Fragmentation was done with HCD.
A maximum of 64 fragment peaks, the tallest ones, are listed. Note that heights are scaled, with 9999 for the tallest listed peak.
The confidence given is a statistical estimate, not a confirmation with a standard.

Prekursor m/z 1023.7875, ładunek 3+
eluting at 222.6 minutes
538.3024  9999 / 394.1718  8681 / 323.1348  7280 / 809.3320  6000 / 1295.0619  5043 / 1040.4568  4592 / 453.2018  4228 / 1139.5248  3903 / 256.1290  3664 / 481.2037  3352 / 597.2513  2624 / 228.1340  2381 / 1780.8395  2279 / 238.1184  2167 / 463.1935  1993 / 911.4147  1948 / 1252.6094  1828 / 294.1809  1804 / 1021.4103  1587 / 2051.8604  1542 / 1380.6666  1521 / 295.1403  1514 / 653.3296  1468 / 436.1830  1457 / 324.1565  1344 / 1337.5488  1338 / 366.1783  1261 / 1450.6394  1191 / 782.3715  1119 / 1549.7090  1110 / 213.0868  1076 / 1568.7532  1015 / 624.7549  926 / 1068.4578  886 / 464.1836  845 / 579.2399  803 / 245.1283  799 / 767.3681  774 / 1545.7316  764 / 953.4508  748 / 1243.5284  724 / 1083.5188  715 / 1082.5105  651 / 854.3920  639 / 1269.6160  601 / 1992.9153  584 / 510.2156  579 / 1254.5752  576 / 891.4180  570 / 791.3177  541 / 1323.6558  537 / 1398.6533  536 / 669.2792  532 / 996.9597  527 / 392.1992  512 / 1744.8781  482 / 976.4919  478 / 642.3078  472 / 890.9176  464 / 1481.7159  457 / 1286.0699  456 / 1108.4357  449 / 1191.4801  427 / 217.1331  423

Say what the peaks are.
- 294.1809: y2 +FK
- 538.3024: y4 +PF
- 653.3296: y5 +D
- 782.3715: y6 +E
- 911.4147: y7 +E
- 1040.4568: y8 +E
- 1139.5248: y9 +V
- 1252.6094: y10 +L
- 1323.6558: y11 +A
- 1380.6666: y12 +G
- 1481.7159: y13 +T
- 1568.7532: y14 +S
- 1780.8395: y16 +PD
- 890.9176: y16++
- 1992.9153: y18 +PD
- 996.9597: y18++
- 323.1348: b3 +[-17.0265]-QNP
- 394.1718: b4 +A
- 481.2037: b5 +S
- 1286.0699: y24-H2O++
- 463.1935: b5-H2O
- 295.1403: a3
- 366.1783: a4
- 213.0868: int. PD
- 217.1331: int. PF-CO
- 238.1184: int. PAS-H2O
- 245.1283: int. PF
- 256.1290: int. PAS
- 324.1565: int. PPE
- 392.1992: int. PFF
- 510.2156: int. PPEEG
- 597.2513: int. PPEEGS
- 891.4180: y16++ isotope

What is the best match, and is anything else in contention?
- [-17.0265]-QNPASPPEEGSPDPDSTGALVEEEDPFFK, probability 99%

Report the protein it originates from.
Pigment epithelium-derived factor (SERPINF1, P36955), residues 20 to 48.

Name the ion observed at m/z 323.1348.
For m/z 323.1348, the assignment is b3: the first 3 residues (QNP), charge 1+.

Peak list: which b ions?
b3, b4 and b5.